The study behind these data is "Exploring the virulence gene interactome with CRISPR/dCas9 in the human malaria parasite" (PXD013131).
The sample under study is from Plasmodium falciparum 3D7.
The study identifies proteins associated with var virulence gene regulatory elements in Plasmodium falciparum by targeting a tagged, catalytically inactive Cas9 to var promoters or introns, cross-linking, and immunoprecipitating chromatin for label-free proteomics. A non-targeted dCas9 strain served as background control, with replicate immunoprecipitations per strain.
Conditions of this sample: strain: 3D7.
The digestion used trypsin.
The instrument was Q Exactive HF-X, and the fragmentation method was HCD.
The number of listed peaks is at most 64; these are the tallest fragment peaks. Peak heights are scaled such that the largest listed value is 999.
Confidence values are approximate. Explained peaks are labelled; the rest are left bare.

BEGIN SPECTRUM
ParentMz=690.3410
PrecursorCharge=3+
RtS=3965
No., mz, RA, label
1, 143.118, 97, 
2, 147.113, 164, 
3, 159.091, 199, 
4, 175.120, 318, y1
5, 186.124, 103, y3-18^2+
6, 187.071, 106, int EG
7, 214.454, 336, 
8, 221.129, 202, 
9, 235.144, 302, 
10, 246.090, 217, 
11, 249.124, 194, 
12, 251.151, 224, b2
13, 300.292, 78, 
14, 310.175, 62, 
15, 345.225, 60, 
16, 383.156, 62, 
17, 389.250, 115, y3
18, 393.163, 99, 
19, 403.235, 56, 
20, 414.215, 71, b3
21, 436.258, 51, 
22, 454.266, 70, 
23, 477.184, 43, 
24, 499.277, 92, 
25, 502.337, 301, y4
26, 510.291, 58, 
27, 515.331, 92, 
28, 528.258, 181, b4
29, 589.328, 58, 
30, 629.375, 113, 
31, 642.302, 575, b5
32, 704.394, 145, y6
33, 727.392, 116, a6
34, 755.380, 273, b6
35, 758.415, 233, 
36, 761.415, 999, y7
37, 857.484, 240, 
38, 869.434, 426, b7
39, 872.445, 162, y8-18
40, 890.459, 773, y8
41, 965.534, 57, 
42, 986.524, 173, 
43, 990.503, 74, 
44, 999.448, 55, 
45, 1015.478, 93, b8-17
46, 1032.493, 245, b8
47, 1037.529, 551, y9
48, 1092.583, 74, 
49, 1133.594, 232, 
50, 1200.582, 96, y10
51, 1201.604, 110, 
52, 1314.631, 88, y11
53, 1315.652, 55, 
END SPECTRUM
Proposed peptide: HIYNNLNYFEGSDITLR
Assignment confidence: very high, 99%
Molecular formula: C93H137N25O29
Calculated mass: 2068.0014 Da
Error: -0.1 ppm
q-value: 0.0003
From protein: V-type proton ATPase subunit a, putative (PF3D7_0806800, Q8IAQ8)
Residues: 388-404
Observed mass: 2068.001 Da
Order not shown by the fragments: H1-I2, S12-D13, T15-L16